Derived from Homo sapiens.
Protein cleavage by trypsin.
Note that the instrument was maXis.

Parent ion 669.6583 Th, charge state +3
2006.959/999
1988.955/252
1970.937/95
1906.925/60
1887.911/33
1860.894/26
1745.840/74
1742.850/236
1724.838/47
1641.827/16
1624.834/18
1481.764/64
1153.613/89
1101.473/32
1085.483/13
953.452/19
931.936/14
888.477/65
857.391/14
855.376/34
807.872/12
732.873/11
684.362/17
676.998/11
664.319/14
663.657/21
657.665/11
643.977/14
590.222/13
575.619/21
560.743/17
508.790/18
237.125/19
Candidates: {"TYTC[Carbamidomethyl]NVDHKPSNTKVDK": 0.99}
PTMs: carbamidomethylation on C4
Formula: C84H135N25O30S
Error: +0.2 ppm
Matched intensity: 73%
Bonds covered: 9 of 16
Neutral mass: 2005.953 Da
Explained peaks:
* 237.13 = a2
* 508.79 = y9(2+)
* 663.66 = parent-18(3+)
* 684.36 = y12(2+)
* 732.87 = y13-17(2+)
* 888.48 = y8
* 953.45 = y16(2+)
* 1101.47 = b9-18
* 1153.61 = y10
* 1481.76 = y13
* 1641.83 = y14
* 1724.84 = y15-18
* 1742.85 = y15
* 1745.84 = b15
* 1887.91 = y16-18
* 2006.96 = parent